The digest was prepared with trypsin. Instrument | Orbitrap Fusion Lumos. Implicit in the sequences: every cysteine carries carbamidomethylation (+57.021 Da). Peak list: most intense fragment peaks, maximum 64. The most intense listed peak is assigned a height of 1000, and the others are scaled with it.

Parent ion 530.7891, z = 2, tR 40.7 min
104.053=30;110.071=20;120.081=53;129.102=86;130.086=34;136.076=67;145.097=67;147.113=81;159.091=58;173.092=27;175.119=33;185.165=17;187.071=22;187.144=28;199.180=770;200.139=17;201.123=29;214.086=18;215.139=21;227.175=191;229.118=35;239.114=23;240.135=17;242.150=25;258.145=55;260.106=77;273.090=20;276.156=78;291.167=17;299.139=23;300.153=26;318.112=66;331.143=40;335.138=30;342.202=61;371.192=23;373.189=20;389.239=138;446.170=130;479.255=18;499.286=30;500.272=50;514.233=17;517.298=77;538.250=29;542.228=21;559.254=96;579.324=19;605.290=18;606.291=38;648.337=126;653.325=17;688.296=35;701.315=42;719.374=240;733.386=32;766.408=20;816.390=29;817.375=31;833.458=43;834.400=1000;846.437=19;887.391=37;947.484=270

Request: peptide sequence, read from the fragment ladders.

The precursor, m/z 530.7891 with charge state 2+, has neutral mass 1059.564 Da.

y-ion series, C-terminus onward, starting at 19.018 (water plus a proton):
y1 147.113: +128.095 = K
y2 276.156: +129.043 = E
y3 389.239: +113.083 = L/I
y4 517.298: +128.059 = Q
y5 648.337: +131.039 = M
y6 719.374: +71.037 = A
y7 834.400: +115.026 = D
y8 947.484: +113.084 = L/I
Step from the last y ion to MH+: 113.09 = L/I

b fragments, read from the N-terminus, starting with one proton (1.007):
b2 227.175: +226.168 = possibly L/I + L/I
b3 342.202: +115.027 = D

Calculated mass 1059.563 Da; matched peptide LLDAMQLEK. The mass differences alone cannot distinguish L from I.

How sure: high, 99%
Fragment assignments: 147.113 -> y1, 276.156 -> y2, 389.239 -> y3, 517.298 -> y4, 648.337 -> y5, 719.374 -> y6, 834.400 -> y7, 947.484 -> y8, 227.175 -> b2, 342.202 -> b3, 129.102 -> y1-H2O, 130.086 -> y1-NH3, 258.145 -> y2-H2O, 499.286 -> y4-H2O, 500.272 -> y4-NH3, 816.390 -> y7-H2O, 817.375 -> y7-NH3, 199.180 -> a2, 187.071 -> internal-DA, 201.123 -> internal-LD-CO, 229.118 -> internal-LD, 242.150 -> internal-QL, 260.106 -> internal-MQ, 300.153 -> internal-LDA, 318.112 -> internal-DAM, 331.143 -> internal-AMQ, 371.192 -> internal-QLE, 373.189 -> internal-MQL, 446.170 -> internal-DAMQ, 104.053 -> imm. M